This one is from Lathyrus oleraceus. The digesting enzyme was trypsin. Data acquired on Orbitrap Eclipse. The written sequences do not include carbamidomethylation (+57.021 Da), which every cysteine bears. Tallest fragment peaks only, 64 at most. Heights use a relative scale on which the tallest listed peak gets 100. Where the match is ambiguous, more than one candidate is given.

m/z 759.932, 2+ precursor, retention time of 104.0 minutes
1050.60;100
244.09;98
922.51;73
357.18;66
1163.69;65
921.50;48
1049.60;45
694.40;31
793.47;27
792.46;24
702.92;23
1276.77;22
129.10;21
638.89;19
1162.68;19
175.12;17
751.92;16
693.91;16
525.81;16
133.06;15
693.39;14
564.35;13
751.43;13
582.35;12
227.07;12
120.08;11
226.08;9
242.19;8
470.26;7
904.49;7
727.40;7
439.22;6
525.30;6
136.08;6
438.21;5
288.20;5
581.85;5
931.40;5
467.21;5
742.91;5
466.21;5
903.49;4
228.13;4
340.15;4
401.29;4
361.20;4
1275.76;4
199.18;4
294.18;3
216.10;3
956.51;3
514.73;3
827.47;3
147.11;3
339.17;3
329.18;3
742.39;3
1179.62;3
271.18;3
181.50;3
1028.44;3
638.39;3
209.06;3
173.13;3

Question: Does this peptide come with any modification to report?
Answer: No modification to report.

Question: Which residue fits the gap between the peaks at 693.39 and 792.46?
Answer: The peaks are 99.07 apart, matching valine (V) with residue mass 99.07.

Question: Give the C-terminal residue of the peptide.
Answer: Arginine (R)

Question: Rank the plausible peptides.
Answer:
  DQLLKEVEYLLR, probability 99%

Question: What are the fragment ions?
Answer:
* 136.08 = immonium Y
* 175.12 = y1
* 216.10 = a2
* 226.08 = b2-H2O
* 227.07 = b2-NH3
* 242.19 = int LK
* 244.09 = b2
* 271.18 = y2-NH3
* 288.20 = y2
* 329.18 = a3
* 339.17 = b3-H2O
* 340.15 = b3-NH3
* 357.18 = b3
* 401.29 = y3
* 470.26 = b4
* 525.30 = y8²⁺
* 564.35 = y4
* 581.85 = y9²⁺
* 638.39 = y10²⁺
* 693.39 = y5
* 727.40 = b6
* 792.46 = y6
* 903.49 = y7-H2O
* 921.50 = y7
* 1049.60 = y8
* 1162.68 = y9
* 1275.76 = y10

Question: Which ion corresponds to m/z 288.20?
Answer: The peak at m/z 288.20 is y2: the last 2 residues (LR), charge 1+.